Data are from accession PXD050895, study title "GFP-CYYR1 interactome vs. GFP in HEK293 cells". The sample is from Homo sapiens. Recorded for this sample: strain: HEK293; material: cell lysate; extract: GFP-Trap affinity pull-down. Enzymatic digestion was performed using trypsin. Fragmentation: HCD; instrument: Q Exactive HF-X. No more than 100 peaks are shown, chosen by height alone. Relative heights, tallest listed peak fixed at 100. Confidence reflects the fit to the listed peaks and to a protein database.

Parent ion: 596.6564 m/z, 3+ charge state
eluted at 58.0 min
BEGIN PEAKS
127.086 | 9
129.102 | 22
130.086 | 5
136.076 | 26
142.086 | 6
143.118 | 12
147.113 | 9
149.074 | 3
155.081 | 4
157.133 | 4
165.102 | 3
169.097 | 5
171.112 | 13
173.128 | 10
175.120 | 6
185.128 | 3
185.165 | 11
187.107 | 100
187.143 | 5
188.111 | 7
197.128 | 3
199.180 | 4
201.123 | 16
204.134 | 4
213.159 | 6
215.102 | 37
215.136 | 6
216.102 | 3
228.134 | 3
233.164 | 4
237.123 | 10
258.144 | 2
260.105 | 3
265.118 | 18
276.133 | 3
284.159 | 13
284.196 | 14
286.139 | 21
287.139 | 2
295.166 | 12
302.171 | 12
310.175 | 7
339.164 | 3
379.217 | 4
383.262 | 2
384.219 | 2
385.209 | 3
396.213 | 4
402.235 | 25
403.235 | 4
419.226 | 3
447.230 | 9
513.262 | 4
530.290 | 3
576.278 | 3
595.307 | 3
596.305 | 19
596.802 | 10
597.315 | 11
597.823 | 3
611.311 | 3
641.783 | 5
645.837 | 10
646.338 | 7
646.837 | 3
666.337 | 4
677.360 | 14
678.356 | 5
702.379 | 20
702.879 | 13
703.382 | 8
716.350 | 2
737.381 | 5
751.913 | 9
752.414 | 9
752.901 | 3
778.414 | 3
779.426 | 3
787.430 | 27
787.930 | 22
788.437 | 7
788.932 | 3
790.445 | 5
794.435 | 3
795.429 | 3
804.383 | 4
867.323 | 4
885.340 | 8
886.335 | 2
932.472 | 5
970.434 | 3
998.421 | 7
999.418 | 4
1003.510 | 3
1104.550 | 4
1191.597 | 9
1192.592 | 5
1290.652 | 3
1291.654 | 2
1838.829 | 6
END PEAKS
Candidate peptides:
- DVAVLVSTAKEVEHYK 0.99
Modified residues: none
Formula: C80H130N20O26
Theoretical neutral mass: 1786.9465 Da
Error: +0.5 ppm
Intensity explained: 57%
Backbone bonds with an ion: 13 of 15
Source protein: Schlafen family member 11 (SLFN11, Q7Z7L1)
Species: Homo sapiens
Neutral mass: 1786.947 Da
Assigned peaks:
y1	147.113
y2	310.175
y3	447.230
y4	576.278
y6	804.383
y7	932.472
y8	1003.510
y9	1104.550
y10	1191.597
y11	1290.652
y11 2+	645.837
y12 2+	702.379
y13 2+	751.913
y14 2+	787.430
b2	215.102
b3	286.139
b4	385.209
y1-H2O	129.102
y1-NH3	130.086
y14-H2O 2+	778.414
a2	187.107
a3	258.144
internal VA-CO	143.118
internal VA	171.112
internal VL-CO	185.165
internal VL	213.159
internal AVL	284.196
internal VAVL	383.262
Y immonium	136.076
a2 iso1	188.111
y11 2+ iso1	646.338
y11 2+ iso2	646.837
y12 2+ iso1	702.879
y12 2+ iso2	703.382
y13 2+ iso1	752.414
y14 2+ iso1	787.930
y14 2+ iso2	788.437
y14 2+ iso3	788.932
y10 iso1	1192.592
y11 iso1	1291.654